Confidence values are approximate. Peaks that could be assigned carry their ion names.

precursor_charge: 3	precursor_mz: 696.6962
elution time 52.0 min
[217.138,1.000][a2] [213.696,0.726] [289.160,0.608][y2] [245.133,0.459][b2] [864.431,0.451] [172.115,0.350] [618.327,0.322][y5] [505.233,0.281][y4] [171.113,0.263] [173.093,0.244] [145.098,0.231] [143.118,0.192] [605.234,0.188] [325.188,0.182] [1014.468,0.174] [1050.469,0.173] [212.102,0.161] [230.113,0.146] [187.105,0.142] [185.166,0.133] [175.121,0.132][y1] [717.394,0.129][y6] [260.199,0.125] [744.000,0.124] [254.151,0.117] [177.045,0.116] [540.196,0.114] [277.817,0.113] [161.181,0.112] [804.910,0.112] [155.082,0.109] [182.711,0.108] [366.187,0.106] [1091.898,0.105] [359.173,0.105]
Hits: {"MLISQRPTLSEDVLTDNR": "90%"}
Molecular formula: C87H150N26O31S
Precursor error: -0.6 ppm
Explained intensity: 36%
Bond coverage: 6 of 17
Protein match: DNA-directed RNA polymerase subunit alpha (rpoA, P9WGZ1)
Protein positions: 1-18
Protein's organism: Mycobacterium tuberculosis

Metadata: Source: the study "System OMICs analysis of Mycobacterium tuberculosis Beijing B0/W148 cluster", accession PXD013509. The sample analysed here came from Mycobacterium tuberculosis. Digestion enzyme: trypsin. MS used: Q Exactive.